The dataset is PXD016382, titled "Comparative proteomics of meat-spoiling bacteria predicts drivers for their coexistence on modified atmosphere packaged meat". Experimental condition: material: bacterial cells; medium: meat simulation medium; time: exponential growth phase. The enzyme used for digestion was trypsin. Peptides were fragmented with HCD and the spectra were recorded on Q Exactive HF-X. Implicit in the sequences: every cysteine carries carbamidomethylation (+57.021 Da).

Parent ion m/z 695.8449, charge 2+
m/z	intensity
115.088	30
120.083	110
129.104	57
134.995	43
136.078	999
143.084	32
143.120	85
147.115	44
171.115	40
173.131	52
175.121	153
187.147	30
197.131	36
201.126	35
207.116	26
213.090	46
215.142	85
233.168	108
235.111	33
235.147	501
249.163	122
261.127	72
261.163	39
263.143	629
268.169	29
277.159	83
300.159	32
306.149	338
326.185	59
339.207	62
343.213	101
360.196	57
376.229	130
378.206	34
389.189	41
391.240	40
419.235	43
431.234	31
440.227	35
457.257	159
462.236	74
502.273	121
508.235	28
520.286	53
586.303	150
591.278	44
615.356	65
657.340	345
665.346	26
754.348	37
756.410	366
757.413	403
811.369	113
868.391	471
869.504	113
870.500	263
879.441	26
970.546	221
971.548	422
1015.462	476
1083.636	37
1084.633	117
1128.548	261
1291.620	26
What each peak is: 120.08: immonium F, 136.08: immonium Y, 175.12: y1, 233.17: LF-CO internal, 235.15: a2, 249.16: YL-CO internal, 261.16: LF internal, 263.14: b2, 277.16: YL internal, 376.23: b3, 462.24: y4, 508.24: y9++, 591.28: y5, 754.35: y6, 811.37: y7, 868.39: y8, 1015.46: y9, 1128.55: y10, 1291.62: y11
Call: VYLFGGYESAER, 99%
Modified residues: none; Chemical formula: C64H91N15O20; Explained intensity: 49%; Bonds covered: 9 of 11; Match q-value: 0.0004; Protein's organism: Carnobacterium divergens; Neutral mass: 1389.675 Da
Probable second peptide in the scan: AAYLTLVAENPAR, charge 2, m/z 694.89; its peaks: 143.08: b2, 306.15: b3, 343.21: y3, 419.24: b4, 457.26: y4, 520.29: b5, 586.30: y5, 657.34: y6, 756.41: y7, 970.55: y9, 1083.64: y10